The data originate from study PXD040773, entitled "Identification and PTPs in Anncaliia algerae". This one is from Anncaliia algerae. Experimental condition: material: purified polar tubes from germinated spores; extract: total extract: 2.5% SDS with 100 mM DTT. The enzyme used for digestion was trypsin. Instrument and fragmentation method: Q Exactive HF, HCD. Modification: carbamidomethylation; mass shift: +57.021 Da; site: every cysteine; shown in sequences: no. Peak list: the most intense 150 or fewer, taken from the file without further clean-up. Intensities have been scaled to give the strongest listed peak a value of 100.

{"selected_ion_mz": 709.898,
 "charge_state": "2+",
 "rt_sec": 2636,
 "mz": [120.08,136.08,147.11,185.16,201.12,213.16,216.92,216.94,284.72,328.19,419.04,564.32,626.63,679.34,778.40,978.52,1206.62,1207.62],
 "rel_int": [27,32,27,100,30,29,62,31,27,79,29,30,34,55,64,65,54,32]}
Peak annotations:
ion	m/z
y(4)	564.32
y(5) +D	679.34
y(6) +V	778.40
y(8) +TV	978.52
y(10) +DL	1206.62
b(2) +VL	213.16
b(3) +D	328.19
a(2)	185.16
TV internal	201.12
Imm-F	120.08
y(10) isotope	1207.62
Call: VLDLTVVDFLER - 99%
Calculated monoisotopic mass: 1417.7817 Da
Matched intensity: 70%
Bonds covered: 6 of 11
Species: Anncaliia algerae